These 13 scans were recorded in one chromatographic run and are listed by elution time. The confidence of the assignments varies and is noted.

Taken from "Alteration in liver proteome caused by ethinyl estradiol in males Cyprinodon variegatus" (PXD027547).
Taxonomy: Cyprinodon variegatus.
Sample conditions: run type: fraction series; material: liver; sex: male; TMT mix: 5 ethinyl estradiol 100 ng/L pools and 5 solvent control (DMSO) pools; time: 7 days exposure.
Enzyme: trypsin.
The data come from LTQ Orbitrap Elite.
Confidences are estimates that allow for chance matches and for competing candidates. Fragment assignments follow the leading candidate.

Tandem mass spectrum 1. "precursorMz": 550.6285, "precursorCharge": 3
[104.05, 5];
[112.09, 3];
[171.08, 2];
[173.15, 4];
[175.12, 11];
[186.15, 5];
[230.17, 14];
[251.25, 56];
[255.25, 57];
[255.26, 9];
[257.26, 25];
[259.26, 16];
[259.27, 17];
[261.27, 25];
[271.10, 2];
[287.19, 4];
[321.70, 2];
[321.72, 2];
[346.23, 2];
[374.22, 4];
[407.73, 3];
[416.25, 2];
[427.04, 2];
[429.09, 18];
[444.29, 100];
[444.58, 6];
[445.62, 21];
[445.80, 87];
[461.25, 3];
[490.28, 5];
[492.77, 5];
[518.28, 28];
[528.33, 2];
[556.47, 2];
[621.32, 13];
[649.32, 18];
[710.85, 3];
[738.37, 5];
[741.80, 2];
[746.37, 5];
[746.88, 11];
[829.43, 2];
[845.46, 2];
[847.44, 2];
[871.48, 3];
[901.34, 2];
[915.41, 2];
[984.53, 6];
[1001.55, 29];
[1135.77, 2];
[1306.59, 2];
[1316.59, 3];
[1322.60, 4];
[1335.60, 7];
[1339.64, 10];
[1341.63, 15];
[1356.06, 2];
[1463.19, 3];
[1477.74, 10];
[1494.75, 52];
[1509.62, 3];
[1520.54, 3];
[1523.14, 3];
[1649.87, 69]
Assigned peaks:
y1: 175.12
y5++: 416.25
y7: 1001.55
b1: 287.19
b2: 374.22
b3: 461.25
b4: 518.28
b5: 649.32
b11++: 738.37
y5-NH3++: 407.73
y6-NH3: 871.48
y7-NH3: 984.53
y7-NH3++: 492.77
a2: 346.23
a4: 490.28
a5: 621.32
prec: 1649.87
immonium M: 104.05
immonium R-NH3: 112.09
cleaved tag: 230.17
ID: [TMT6plex]-GSSGMP[Oxidation]GP[Oxidation]K[TMT6plex]GER
Estimated probability: 0.40

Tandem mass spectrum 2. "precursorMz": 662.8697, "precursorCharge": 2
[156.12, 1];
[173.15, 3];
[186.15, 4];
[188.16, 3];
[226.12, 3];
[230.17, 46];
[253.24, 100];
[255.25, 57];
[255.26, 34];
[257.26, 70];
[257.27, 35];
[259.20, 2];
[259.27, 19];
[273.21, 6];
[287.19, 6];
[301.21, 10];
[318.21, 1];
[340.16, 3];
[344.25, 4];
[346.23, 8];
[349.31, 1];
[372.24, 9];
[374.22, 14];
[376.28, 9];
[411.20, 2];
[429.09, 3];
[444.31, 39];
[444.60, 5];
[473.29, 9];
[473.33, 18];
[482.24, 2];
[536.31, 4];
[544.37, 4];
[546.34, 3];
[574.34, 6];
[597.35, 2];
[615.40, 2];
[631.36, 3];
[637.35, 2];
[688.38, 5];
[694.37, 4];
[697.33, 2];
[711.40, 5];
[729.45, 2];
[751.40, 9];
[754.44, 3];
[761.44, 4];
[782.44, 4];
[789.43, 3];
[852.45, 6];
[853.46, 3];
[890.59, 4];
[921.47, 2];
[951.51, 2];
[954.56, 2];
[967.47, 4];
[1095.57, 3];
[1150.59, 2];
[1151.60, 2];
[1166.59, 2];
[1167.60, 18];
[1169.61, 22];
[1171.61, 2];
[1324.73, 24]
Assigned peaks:
y1: 376.28
y2: 536.31
y3: 637.35
y4: 694.37
y5: 751.40
y6: 852.45
y7: 951.51
b1: 287.19
b2: 374.22
b3: 473.29
b4: 574.34
b5: 631.36
b6: 688.38
b7: 789.43
a1: 259.20
a2: 346.23
a4: 546.34
a7: 761.44
prec: 1324.73
cleaved tag: 230.17
ID: [TMT6plex]-GSVTGGTC[Carbamidomethyl]K[TMT6plex]
Estimated probability: 0.90
Formula: C49[13C]8H99N13[15N]2O18S | Precursor error: +2.0 ppm | Backbone bonds with an ion: 8 of 8 | Source protein: Triosephosphate isomerase (A0A3Q2DJX4) | Location: 209-217 | Peptide ends: one end was not made by the enzyme | Order not shown by the fragments: none

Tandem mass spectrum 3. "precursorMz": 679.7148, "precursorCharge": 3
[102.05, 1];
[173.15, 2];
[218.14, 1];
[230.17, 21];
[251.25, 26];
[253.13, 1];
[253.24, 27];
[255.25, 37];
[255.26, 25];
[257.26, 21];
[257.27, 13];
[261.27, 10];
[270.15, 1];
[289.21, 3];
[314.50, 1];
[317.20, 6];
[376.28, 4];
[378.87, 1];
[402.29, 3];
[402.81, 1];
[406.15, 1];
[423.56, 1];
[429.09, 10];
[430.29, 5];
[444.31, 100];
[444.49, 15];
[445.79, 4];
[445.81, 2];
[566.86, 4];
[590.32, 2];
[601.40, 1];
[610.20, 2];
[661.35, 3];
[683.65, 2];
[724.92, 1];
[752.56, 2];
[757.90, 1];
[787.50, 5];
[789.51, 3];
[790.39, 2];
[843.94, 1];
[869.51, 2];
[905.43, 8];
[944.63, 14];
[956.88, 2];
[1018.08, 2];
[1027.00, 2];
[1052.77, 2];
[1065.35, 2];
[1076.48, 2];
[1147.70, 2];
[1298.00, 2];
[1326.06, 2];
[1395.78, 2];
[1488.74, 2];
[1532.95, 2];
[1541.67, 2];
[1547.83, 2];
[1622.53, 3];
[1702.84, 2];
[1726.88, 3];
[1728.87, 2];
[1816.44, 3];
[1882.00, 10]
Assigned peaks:
y1: 376.28
y4: 944.63
y6++: 566.86
b1: 317.20
b2: 430.29
b3: 590.32
b4: 661.35
b5: 790.39
b6: 905.43
a1: 289.21
a2: 402.29
immonium E: 102.05
cleaved tag: 230.17
ID: [TMT6plex]-SIC[Carbamidomethyl]AEDSTPNK[TMT6plex]K[TMT6plex]
Estimated probability: 0.90
Formula: C78[13C]12H152N19[15N]3O28S | Precursor error: +2.2 ppm | Backbone bonds with an ion: 8 of 11 | Source protein: Sorting nexin (A0A3Q2CCK5) | Location: 247-258 | Peptide ends: one end was not made by the enzyme | Order not shown by the fragments: S7-T8, P9-K11

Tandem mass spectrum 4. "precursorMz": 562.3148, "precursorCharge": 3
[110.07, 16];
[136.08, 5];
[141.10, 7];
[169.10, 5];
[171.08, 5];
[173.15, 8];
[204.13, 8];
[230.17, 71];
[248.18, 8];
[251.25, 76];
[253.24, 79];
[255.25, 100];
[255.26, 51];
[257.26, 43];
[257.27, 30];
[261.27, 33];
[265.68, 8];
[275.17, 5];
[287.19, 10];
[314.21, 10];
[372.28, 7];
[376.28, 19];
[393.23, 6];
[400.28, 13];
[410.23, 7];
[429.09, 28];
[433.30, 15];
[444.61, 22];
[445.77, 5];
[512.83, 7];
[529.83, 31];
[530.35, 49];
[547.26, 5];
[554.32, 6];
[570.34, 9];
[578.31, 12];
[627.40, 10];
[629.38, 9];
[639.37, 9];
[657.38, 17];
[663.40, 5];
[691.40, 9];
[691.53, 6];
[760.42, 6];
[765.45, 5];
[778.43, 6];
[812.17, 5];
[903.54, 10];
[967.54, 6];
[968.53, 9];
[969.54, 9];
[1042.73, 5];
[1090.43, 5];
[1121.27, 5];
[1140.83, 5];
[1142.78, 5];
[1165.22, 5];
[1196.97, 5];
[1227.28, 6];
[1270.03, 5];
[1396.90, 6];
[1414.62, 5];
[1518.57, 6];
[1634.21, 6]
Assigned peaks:
y1: 376.28
y2: 433.30
y3: 530.35
y3++: 265.68
y4: 627.40
y4++: 314.21
b1: 287.19
b2: 400.28
b4: 570.34
b5: 657.38
b5-H2O: 639.37
a2: 372.28
a5: 629.38
cleaved tag: 230.17
ID: [TMT6plex]-GLP[Oxidation]GSP[Oxidation]GSSGPPGK[TMT6plex]
Estimated probability: 0.75

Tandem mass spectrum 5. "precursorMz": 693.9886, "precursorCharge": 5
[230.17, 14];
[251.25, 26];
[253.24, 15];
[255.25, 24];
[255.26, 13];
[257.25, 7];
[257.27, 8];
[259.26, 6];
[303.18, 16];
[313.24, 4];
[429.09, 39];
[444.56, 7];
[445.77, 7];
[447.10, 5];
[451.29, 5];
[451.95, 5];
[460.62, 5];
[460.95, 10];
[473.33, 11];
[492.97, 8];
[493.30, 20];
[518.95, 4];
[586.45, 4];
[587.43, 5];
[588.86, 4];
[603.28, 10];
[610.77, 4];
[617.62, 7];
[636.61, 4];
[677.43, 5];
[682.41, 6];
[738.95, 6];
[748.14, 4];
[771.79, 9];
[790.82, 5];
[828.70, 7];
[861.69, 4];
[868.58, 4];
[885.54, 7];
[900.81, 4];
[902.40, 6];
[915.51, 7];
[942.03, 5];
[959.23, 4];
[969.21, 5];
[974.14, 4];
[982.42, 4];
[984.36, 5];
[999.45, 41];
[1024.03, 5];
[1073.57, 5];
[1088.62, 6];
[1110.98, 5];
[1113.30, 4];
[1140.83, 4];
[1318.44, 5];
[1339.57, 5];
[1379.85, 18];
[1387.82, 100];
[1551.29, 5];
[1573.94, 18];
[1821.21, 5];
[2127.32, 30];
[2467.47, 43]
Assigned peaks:
y2: 303.18
y5: 603.28
y8: 902.40
y9: 999.45
y12: 1339.57
b1: 587.43
b8: 1379.85
b8+++: 460.62
b9++: 738.95
b9+++: 492.97
b10: 1573.94
b12++: 885.54
b13: 2127.32
b16: 2467.47
y9-NH3: 982.42
cleaved tag: 230.17
ID: [TMT6plex]-K[TMT6plex]PAPIREEPPPVK[TMT6plex]PQDPPSDQGDQR
Estimated probability: 0.90
Formula: C144[13C]12H252N39[15N]3O46 | Precursor error: +2.4 ppm | Backbone bonds with an ion: 10 of 24 | Source protein: LIM domain and actin-binding protein 1-like (A0A3Q2G8V0) | Location: 106-130 | Peptide ends: one end was not made by the enzyme | Order not shown by the fragments: P2-E8, P11-V12, P14-D16, P18-D20, Q21-D23, Q24-R25

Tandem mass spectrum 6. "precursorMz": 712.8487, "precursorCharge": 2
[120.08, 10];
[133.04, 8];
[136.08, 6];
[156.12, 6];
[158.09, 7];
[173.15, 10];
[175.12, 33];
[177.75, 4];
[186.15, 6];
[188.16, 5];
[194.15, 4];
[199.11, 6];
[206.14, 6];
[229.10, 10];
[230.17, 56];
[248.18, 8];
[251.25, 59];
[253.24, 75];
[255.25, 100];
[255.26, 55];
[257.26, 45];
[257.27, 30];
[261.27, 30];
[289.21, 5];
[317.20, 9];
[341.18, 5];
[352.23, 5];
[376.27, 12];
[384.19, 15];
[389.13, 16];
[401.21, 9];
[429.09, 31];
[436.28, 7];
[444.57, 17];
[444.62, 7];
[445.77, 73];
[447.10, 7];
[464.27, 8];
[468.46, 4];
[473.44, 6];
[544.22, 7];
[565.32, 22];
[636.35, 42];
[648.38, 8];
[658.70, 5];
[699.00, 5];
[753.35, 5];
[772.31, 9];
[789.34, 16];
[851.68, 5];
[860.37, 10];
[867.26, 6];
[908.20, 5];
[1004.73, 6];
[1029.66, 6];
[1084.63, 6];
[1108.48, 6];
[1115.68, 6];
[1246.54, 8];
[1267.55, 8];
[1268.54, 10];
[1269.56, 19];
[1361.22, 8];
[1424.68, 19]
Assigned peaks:
y1: 175.12
y3: 401.21
y6: 789.34
y7: 860.37
y9: 1108.48
b1: 317.20
b2: 464.27
b3: 565.32
b4: 636.35
y1-NH3: 158.09
y3-NH3: 384.19
y4-NH3: 544.22
y6-NH3: 772.31
a1: 289.21
a2: 436.28
prec: 1424.68
internal PMC[Carbamidomethyl]: 389.13
immonium F: 120.08
immonium C(cam): 133.04
cleaved tag: 230.17
ID: [TMT6plex]-SFTAPMC[Carbamidomethyl]PER
Estimated probability: 0.99
Formula: C58[13C]4H98N15[15N]O18S2 | Precursor error: +2.6 ppm | Backbone bonds with an ion: 6 of 9 | Source protein: Hydroxyacid-oxoacid transhydrogenase, mitochondrial (A0A3Q2EES6) | Location: 322-331 | Peptide ends: one end was not made by the enzyme | Order not shown by the fragments: P5-C7, P8-E9

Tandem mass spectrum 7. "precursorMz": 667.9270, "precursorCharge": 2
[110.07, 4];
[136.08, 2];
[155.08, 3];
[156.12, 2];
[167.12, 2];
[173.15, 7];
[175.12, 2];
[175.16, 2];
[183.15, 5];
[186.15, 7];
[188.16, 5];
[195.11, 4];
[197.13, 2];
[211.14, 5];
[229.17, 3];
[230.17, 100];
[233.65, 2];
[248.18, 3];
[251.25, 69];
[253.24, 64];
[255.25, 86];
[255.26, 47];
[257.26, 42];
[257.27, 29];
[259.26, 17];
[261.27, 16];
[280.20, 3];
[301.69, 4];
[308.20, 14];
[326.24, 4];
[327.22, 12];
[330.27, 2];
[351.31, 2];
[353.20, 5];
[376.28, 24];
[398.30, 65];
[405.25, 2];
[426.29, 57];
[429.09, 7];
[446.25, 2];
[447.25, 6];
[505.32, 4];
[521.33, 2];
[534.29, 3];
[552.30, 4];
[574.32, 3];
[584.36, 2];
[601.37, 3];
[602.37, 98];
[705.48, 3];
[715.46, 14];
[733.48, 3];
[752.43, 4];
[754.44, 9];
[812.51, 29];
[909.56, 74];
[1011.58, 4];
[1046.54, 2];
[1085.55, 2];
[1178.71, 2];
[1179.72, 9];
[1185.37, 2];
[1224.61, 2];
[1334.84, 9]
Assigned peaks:
y1: 376.28
y2: 505.32
y3: 602.37
y4: 715.46
y5: 812.51
y6: 909.56
b1: 327.22
b2: 426.29
b5: 733.48
y3-H2O: 584.36
a2: 398.30
a5: 705.48
prec: 1334.84
internal PPL: 308.20
internal PPLP: 405.25
internal PPLPE: 534.29
cleaved tag: 230.17
ID: [TMT6plex]-PVPPLPEK[TMT6plex]
Estimated probability: 0.99
Formula: C58[13C]8H109N11[15N]2O15 | Precursor error: +1.4 ppm | Backbone bonds with an ion: 7 of 7 | Source protein: ATP synthase subunit b (A0A3Q2CIH7) | Location: 39-46 | Peptide ends: one end was not made by the enzyme | Order not shown by the fragments: none

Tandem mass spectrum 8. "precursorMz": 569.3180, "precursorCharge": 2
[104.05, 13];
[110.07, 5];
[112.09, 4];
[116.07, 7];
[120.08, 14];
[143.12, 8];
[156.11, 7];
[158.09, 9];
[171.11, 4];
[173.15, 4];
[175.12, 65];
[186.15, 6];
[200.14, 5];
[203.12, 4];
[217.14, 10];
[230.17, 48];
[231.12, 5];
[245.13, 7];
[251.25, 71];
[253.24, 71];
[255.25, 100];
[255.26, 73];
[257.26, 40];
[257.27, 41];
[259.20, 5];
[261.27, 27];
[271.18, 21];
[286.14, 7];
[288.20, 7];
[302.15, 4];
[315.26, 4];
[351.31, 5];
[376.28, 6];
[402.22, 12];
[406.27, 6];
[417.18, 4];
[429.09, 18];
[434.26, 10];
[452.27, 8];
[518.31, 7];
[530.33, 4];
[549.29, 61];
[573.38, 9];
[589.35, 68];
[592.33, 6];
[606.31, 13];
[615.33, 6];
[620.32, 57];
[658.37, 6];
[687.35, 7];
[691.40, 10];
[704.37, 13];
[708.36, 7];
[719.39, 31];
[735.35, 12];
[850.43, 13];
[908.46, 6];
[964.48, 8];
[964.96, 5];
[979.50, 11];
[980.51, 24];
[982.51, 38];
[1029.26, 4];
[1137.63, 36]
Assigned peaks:
y1: 175.12
y2: 288.20
y4: 518.31
y5: 589.35
y6: 704.37
b2: 434.26
b3: 549.29
b4: 620.32
b5: 719.39
b6: 850.43
y1-NH3: 158.09
y2-NH3: 271.18
y3-NH3: 402.22
y6-NH3: 687.35
a1: 259.20
a2: 406.27
a4: 592.33
a5: 691.40
prec: 1137.63
internal N[Deamidated]AV: 286.14
internal AVM: 302.15
internal N[Deamidated]AVM: 417.18
immonium M: 104.05
immonium R-NH3: 112.09
immonium F: 120.08
cleaved tag: 230.17
ID: [TMT6plex]-GFN[Deamidated]AVMLR
Estimated probability: 0.99
Formula: C48[13C]4H85N12[15N]O13S | Precursor error: -0.1 ppm | Backbone bonds with an ion: 6 of 7 | Order not shown by the fragments: G1-F2

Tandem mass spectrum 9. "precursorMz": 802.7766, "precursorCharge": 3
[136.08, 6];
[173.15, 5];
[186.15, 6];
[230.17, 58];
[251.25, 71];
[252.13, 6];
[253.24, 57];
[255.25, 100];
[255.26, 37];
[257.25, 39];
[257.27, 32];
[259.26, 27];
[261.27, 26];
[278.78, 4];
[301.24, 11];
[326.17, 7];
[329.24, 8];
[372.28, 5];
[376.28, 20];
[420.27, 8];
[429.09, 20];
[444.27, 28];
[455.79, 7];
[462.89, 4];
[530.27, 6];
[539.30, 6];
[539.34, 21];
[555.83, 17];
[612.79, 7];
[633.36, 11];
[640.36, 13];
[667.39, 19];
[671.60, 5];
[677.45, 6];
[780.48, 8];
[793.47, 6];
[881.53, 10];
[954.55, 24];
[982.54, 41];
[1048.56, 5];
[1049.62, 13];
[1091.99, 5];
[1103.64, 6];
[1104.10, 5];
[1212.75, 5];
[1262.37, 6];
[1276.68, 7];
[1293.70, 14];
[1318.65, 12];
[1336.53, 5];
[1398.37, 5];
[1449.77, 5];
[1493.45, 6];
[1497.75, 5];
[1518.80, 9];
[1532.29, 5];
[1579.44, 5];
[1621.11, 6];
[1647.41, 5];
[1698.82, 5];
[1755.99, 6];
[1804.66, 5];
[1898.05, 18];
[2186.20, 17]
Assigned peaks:
y1: 376.28
y2: 539.34
y3: 667.39
y4: 780.48
y5: 881.53
y7: 1049.62
b1: 329.24
b2: 444.27
b4-NH3: 640.36
b10-CH4SO: 1293.70
a1: 301.24
internal PLD: 326.17
immonium Y: 136.08
cleaved tag: 230.17
ID: [TMT6plex]-VN[Deamidated]GRPLDM[Oxidation]VEPATLQYK[TMT6plex]
Estimated probability: 0.70

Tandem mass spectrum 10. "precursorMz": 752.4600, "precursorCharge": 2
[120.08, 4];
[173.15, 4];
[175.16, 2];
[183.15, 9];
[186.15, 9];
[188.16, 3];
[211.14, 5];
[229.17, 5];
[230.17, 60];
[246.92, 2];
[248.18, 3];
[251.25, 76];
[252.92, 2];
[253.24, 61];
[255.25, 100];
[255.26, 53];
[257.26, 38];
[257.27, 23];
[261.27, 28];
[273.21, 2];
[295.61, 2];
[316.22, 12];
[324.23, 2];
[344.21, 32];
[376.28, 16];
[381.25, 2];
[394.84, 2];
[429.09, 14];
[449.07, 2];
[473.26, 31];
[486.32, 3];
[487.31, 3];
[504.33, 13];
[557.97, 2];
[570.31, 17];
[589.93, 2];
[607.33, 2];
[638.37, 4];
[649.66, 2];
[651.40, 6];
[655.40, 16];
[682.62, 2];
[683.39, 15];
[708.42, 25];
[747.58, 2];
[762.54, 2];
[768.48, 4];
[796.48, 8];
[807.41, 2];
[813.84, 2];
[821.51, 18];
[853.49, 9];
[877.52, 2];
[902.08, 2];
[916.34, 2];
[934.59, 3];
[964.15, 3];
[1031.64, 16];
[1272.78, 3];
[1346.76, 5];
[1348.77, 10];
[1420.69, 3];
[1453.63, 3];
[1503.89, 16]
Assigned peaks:
y1: 376.28
y2: 504.33
y3: 651.40
y4: 708.42
y5: 821.51
y6: 934.59
y7: 1031.64
b1: 344.21
b2: 473.26
b3: 570.31
b4: 683.39
b5: 796.48
b6: 853.49
y2-H2O: 486.32
y2-NH3: 487.31
a1: 316.22
a4: 655.40
a5: 768.48
prec: 1503.89
internal PIL: 324.23
internal PILG: 381.25
immonium F: 120.08
cleaved tag: 230.17
ID: [TMT6plex]-NEPILGFQK[TMT6plex]
Estimated probability: 0.90
Formula: C64[13C]8H116N14[15N]2O18 | Precursor error: +12.8 ppm | Backbone bonds with an ion: 8 of 8 | Order not shown by the fragments: none

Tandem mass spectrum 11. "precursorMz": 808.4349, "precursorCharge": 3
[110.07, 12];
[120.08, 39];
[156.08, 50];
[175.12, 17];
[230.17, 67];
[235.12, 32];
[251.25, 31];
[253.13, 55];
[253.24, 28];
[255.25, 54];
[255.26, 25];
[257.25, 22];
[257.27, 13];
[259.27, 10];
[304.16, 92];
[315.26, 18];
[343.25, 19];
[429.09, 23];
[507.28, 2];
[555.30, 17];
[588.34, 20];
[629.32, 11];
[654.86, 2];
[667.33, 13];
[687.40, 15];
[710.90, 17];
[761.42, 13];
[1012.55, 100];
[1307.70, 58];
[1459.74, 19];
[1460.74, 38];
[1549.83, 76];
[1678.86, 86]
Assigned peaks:
y1: 156.08
y2: 253.13
b6: 1012.55
b7++: 555.30
b9: 1307.70
b10++: 710.90
b11: 1549.83
b12: 1678.86
y2-H2O: 235.12
internal PPTLEE: 667.33
immonium H: 110.07
immonium F: 120.08
cleaved tag: 230.17
ID: [TMT6plex]-RQQQQNPPTLEEFVFVPH
Estimated probability: 0.85
Formula: C107[13C]4H168N29[15N]O31 | Precursor error: +9.6 ppm | Backbone bonds with an ion: 8 of 17 | Peptide ends: one end was not made by the enzyme | Order not shown by the fragments: R1-N6, P8-T9, F13-V16

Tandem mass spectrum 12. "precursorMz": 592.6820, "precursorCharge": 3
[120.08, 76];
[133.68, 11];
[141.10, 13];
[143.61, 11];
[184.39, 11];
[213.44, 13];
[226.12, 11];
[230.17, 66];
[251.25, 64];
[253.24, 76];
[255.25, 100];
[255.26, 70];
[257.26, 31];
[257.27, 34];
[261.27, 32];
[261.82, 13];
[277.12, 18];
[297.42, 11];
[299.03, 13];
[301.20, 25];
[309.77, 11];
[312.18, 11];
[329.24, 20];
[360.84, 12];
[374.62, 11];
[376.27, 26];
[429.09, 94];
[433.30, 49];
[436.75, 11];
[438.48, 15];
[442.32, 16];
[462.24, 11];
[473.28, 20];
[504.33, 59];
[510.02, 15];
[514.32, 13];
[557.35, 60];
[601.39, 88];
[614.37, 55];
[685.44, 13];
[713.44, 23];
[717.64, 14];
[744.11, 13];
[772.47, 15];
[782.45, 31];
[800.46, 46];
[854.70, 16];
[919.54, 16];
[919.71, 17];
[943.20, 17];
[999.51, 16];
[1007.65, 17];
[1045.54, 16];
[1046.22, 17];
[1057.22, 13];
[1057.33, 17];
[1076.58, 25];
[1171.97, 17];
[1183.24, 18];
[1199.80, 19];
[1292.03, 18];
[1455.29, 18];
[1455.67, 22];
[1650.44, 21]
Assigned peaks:
y1: 376.27
y2: 433.30
y3: 504.33
y4: 601.39
y4++: 301.20
b1: 329.24
b2: 442.32
b3: 557.35
b4: 614.37
b5: 713.44
b6: 800.46
b8: 1076.58
b6-H2O: 782.45
a5: 685.44
a6: 772.47
internal PAG: 226.12
immonium F: 120.08
cleaved tag: 230.17
ID: [TMT6plex]-VLN[Deamidated]GVSFEVPAGK[TMT6plex]
Estimated probability: 0.99
Formula: C76[13C]8H136N16[15N]2O23 | Precursor error: +0.4 ppm | Backbone bonds with an ion: 11 of 12 | Source protein: Iron-sulfur clusters transporter ABCB7, mitochondrial (A0A3Q2DCJ0) | Location: 480-492 | Order not shown by the fragments: F7-E8

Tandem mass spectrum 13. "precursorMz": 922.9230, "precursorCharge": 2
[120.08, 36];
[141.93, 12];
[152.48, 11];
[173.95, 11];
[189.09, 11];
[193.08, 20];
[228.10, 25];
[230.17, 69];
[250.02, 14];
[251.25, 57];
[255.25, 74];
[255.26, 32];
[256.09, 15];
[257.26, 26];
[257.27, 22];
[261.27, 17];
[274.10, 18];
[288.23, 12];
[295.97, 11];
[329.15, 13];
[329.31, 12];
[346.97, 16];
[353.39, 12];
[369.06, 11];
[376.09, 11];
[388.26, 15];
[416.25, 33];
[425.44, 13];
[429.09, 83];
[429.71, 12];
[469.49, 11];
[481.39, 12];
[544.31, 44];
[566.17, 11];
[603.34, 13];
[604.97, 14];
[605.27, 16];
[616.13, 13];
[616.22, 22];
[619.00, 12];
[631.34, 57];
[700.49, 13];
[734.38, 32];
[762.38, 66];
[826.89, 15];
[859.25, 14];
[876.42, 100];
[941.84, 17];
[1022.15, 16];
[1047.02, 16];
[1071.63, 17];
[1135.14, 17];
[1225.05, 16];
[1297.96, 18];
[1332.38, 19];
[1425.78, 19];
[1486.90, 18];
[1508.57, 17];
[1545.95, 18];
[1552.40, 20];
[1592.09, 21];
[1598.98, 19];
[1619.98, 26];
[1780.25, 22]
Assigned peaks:
y2: 193.08
b1: 416.25
b2: 544.31
b3: 631.34
b4: 762.38
b5: 876.42
a1: 388.26
a3: 603.34
a4: 734.38
internal TN[Deamidated]G-H2O: 256.09
internal TN[Deamidated]G: 274.10
immonium F: 120.08
cleaved tag: 230.17
ID: [TMT6plex]-WQSMNPTGFTN[Deamidated]GTSS
Estimated probability: 0.35